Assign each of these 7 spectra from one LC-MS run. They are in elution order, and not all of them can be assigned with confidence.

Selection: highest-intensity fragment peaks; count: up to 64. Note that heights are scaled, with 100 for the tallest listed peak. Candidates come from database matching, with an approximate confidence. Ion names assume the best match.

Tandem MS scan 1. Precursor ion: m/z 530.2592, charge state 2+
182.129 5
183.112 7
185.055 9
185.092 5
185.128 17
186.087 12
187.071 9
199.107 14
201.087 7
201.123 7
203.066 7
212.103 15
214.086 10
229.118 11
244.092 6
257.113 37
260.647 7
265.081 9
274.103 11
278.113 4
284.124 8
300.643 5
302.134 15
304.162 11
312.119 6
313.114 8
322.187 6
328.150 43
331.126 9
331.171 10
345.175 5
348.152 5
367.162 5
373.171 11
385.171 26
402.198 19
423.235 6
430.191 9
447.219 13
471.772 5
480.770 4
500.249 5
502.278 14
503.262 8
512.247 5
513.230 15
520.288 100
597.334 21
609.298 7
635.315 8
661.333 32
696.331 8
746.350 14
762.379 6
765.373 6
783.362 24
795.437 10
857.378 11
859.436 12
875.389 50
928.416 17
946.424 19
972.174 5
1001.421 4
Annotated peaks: {"b2": 185.128, "y4 2+": 260.647, "internal-AEE(-h2o)": 312.119, "y2": 322.187, "y3": 423.235, "y4-H2O": 502.278, "y4-NH3": 503.262, "y4": 520.288, "y5": 635.315, "y6": 746.350, "y7-H2O": 857.378, "y7": 875.389, "y8-H2O": 928.416, "y8": 946.424}
Leading candidate: LAEE(-h2o)DPTFR
ID confidence: moderate
Close rivals: LAE(-h2o)EDPTFR (very low); LAEED(-h2o)PTFR (very low)
Protein's organism: Chlorobaculum tepidum; Measured neutral mass: 1058.504 Da

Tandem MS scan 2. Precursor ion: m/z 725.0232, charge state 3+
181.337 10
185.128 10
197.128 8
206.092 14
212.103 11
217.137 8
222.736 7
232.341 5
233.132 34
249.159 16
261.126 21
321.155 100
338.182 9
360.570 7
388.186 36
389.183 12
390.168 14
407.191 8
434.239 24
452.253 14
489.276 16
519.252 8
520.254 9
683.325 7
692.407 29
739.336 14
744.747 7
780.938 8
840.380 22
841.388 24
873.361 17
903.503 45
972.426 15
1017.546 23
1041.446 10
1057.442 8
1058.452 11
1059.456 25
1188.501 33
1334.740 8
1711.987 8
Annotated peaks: -
Leading candidate: unidentified
Measured neutral mass: 2172.048 Da

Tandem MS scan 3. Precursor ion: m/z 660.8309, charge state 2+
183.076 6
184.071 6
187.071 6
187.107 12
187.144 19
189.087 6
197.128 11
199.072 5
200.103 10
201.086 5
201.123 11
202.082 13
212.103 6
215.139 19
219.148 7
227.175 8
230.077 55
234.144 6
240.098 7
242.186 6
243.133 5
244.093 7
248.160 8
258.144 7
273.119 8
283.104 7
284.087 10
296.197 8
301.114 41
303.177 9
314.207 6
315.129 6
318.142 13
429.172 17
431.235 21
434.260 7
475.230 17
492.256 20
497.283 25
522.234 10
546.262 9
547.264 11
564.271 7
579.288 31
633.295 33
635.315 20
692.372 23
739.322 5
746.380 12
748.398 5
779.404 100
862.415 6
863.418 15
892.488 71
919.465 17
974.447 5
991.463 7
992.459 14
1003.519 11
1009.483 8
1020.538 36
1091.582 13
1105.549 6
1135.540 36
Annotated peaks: {"internal-SP(ox)-H2O": 183.076, "internal-DA": 187.071, "internal-AQ": 200.103, "internal-SP(ox)": 201.086, "internal-IS": 201.123, "a2": 202.082, "b2": 230.077, "a3": 273.119, "b3-H2O": 283.104, "b3-NH3": 284.087, "internal-ISL-H2O": 296.197, "b3": 301.114, "internal-ISL": 314.207, "internal-DAQ": 315.129, "internal-P(ox)GF": 318.142, "b4": 429.172, "y4-NH3": 475.230, "y4": 492.256, "y5": 579.288, "y6": 692.372, "y7": 779.404, "y8": 892.488, "y9-NH3": 1003.519, "y9": 1020.538, "y10": 1091.582}
Leading candidate: NDAQISLSP(ox)GFR
ID confidence: moderate
Measured neutral mass: 1319.647 Da

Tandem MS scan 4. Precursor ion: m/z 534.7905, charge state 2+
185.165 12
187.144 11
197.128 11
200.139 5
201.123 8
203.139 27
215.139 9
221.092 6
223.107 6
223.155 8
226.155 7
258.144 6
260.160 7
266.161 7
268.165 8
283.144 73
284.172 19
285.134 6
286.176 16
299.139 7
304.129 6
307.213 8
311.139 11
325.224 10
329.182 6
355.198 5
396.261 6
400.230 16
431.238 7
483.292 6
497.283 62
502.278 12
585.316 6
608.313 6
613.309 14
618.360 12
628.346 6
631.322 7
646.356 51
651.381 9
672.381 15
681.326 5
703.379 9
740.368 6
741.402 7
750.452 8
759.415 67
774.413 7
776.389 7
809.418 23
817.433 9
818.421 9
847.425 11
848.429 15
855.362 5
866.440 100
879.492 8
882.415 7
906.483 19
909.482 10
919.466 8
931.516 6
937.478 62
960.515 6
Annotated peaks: {"y2": 203.139, "b2": 226.155, "internal-VAS": 258.144, "y3": 260.160, "internal-PVA": 268.165, "b3-H2O": 307.213, "b3": 325.224, "internal-PVAS": 355.198, "b4": 396.261, "b5": 483.292, "a6": 618.360, "b6-H2O": 628.346, "b6": 646.356, "internal-PVASYY": 681.326, "b7": 809.418, "b8-H2O": 848.429, "b8": 866.440, "a9": 909.482, "b9-H2O": 919.466, "b9": 937.478}
Leading candidate: KPVASYYGAL
ID confidence: very high
Elemental formula: C51H77N11O14; Matched intensity: 40%; Protein's organism: Chlorobaculum tepidum; Measured neutral mass: 1067.566 Da; Peptide ends: one end was not made by the enzyme

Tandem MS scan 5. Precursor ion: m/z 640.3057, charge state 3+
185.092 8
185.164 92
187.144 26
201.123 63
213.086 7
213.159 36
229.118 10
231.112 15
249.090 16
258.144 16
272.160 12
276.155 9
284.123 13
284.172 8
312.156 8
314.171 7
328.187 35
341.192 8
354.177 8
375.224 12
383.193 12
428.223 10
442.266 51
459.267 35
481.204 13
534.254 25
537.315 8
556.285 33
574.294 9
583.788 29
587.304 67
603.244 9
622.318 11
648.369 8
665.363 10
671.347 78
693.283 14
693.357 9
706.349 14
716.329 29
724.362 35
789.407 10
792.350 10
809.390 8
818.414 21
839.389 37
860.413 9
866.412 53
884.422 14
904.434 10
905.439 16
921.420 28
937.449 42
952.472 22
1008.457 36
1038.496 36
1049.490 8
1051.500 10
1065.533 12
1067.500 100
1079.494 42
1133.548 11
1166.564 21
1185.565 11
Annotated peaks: {"b2-CH4SO": 185.092, "b2": 249.090, "y2": 284.172, "y3": 341.192, "y4": 428.223, "y6": 556.285, "b6-H2O": 603.244, "b7-H2O": 716.329, "y9": 809.390, "y10": 866.412, "y11": 937.449, "y12": 1038.496, "y13": 1185.565}
Leading candidate: M(ox)TTVDGLFTAGD(-h2o)GVGASGHK
ID confidence: high
Elemental formula: C81H127N23O29S; Matched intensity: 18%; Protein's organism: Chlorobaculum tepidum; Measured neutral mass: 1917.895 Da

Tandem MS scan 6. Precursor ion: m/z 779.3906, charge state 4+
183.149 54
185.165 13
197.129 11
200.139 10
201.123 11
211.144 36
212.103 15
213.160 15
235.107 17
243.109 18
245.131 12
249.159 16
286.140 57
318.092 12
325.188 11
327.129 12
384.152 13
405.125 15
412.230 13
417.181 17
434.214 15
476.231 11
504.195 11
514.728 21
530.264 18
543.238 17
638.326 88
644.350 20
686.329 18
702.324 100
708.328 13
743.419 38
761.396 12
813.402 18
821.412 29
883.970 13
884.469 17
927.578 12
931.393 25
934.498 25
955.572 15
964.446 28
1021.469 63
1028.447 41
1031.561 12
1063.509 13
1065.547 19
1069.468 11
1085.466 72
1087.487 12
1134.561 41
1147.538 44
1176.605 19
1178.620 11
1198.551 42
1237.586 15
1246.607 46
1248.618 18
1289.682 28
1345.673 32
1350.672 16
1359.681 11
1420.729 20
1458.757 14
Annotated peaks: {"internal-GAN": 243.109, "b3": 286.140, "internal-NPL": 325.188, "internal-PND": 327.129, "internal-GPND": 384.152, "y4-CH4SO": 412.230, "b4": 417.181, "y4": 476.231, "y9 2+": 514.728, "b5": 530.264, "y10 2+": 543.238, "y6-CH4SO": 638.326, "y6": 702.324, "y8": 931.393, "y9-CH4SO": 964.446, "y10-CH4SO": 1021.469, "y9": 1028.447, "y10": 1085.466, "y11-CH4SO": 1134.561, "y11": 1198.551, "b11": 1237.586, "b12": 1350.672}
Leading candidate: GDIMLIDDHINLLGANPLIGPNDPEM(ox)GPR picked at isotope +1
ID confidence: high
Elemental formula: C134H217N37O44S2; Matched intensity: 48%; Protein's organism: Chlorobaculum tepidum; Measured neutral mass: 3113.533 Da (M+1 peak)

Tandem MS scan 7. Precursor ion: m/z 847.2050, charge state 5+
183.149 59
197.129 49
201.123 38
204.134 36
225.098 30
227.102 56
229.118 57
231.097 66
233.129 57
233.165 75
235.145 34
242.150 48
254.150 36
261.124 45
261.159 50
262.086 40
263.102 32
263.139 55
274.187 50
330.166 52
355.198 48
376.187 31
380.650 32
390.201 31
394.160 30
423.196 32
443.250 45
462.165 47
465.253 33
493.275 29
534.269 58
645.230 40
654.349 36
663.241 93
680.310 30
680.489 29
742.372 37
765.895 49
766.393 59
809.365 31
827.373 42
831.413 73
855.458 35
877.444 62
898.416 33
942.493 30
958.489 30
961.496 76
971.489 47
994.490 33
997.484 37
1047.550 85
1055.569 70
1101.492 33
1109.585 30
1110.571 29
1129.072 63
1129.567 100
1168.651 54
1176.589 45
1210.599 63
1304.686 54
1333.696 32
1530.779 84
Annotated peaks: {"b2": 262.086, "internal-SEL": 330.166, "internal-LDF": 376.187, "internal-TEY": 394.160, "b4": 462.165, "b6-H2O": 645.230, "b6": 663.241, "y6": 680.310, "y7-H2O": 809.365, "y7": 827.373, "y8": 898.416, "y18 2+": 971.489, "y9": 997.484, "b10": 1101.492, "y10": 1110.571, "y21 2+": 1129.072, "y21 2+ iso1": 1129.567, "y22 2+": 1210.599}
Leading candidate: M(ox)NAESNPILDFATEYVYPAFSELTGTDKIVAFGDHSHK picked at isotope +1
ID confidence: high
Elemental formula: C190H280N46O62S; Matched intensity: 28%; Measured neutral mass: 4230.989 Da (M+1 peak)

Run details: The sample was taken from Chlorobaculum tepidum TLS. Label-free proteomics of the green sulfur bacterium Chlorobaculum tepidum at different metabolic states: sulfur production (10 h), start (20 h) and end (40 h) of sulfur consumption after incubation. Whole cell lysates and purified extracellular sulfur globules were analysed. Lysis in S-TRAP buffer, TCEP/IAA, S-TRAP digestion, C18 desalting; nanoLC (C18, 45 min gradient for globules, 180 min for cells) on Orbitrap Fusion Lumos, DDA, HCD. Experimental condition: material: whole cell lysate; time: 20 hours post incubation. Proteolysis was carried out with trypsin. The method of fragmentation was HCD.